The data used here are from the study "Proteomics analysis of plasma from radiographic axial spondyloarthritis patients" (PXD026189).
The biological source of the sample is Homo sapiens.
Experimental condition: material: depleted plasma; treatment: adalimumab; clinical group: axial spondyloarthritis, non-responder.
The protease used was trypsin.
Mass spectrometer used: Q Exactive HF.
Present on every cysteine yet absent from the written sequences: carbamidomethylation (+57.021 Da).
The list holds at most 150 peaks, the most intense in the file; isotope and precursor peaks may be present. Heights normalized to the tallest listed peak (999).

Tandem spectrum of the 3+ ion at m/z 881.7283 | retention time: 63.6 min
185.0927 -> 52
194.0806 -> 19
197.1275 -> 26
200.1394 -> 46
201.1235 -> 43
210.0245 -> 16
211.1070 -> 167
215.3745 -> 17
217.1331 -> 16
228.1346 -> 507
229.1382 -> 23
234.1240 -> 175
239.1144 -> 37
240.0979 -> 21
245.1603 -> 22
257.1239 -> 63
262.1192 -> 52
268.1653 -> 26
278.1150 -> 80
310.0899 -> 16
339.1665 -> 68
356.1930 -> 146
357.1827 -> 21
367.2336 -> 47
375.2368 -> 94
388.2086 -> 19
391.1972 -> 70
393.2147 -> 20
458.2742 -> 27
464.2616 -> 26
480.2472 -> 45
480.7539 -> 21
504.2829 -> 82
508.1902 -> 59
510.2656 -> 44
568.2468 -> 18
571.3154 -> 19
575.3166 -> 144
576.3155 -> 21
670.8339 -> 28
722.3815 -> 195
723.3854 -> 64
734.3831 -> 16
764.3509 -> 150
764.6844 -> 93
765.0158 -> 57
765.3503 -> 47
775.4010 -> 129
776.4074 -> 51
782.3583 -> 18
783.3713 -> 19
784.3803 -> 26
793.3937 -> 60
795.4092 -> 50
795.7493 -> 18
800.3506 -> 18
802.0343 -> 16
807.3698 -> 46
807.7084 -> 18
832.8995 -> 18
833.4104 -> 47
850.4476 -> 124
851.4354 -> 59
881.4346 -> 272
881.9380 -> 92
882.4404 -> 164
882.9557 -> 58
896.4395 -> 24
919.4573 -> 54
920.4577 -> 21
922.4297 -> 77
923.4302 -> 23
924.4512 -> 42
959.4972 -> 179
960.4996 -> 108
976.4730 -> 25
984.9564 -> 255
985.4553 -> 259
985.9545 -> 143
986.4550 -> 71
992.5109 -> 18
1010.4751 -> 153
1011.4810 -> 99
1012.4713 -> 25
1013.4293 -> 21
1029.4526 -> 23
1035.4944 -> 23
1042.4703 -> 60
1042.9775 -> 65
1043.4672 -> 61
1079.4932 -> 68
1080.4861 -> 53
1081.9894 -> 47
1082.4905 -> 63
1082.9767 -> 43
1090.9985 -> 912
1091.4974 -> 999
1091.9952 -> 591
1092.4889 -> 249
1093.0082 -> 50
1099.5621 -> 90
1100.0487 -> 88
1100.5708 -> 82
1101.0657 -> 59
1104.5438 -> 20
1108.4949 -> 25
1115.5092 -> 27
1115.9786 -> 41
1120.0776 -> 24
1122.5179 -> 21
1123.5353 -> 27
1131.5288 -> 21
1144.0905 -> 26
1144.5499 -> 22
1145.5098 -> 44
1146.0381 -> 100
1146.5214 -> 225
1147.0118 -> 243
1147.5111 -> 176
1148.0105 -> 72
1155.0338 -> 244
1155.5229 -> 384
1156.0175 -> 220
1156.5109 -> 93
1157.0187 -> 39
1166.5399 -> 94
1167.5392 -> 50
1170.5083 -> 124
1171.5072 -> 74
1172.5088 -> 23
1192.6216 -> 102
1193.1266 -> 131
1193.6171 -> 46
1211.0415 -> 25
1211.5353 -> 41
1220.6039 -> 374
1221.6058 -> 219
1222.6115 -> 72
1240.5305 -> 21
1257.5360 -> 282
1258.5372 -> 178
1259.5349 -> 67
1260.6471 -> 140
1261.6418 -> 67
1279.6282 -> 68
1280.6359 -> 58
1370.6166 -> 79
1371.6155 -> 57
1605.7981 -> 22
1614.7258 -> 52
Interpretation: not identified